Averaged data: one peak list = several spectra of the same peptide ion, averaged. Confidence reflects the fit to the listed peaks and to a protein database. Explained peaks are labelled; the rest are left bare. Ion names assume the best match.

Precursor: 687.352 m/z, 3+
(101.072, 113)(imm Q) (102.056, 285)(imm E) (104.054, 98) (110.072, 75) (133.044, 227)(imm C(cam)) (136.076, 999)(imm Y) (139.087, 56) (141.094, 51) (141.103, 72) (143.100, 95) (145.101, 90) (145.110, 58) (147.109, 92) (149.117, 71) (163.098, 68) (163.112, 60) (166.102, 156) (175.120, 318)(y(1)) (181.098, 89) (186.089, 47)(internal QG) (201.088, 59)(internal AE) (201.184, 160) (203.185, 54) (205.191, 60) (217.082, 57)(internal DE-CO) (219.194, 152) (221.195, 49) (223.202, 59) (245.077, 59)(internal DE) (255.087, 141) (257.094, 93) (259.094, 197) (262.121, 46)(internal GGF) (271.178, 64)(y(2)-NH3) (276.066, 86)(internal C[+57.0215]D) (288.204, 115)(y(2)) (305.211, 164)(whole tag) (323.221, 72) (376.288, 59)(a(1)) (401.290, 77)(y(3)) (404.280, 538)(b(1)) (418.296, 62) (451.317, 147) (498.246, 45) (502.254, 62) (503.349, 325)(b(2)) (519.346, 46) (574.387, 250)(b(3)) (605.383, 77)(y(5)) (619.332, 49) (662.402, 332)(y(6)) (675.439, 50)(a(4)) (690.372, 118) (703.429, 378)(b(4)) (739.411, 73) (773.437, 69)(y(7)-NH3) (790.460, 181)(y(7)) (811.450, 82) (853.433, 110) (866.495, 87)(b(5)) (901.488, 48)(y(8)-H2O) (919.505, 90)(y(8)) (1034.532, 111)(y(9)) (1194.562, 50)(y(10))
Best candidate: [+304.2054]-VVAEYC[+57.0215]DEQGGFIIR (confidence 99%)
Formula: C84[13C]7H142N23[15N]O28S
Intensity explained: 64%
Bond coverage: 13 of 14
Protein match: Ribonuclease G (rng, P0A9J0)
Species: Escherichia coli
Order not shown by the fragments: G11-F12

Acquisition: Organism of origin: Escherichia coli. Fragmented using HCD.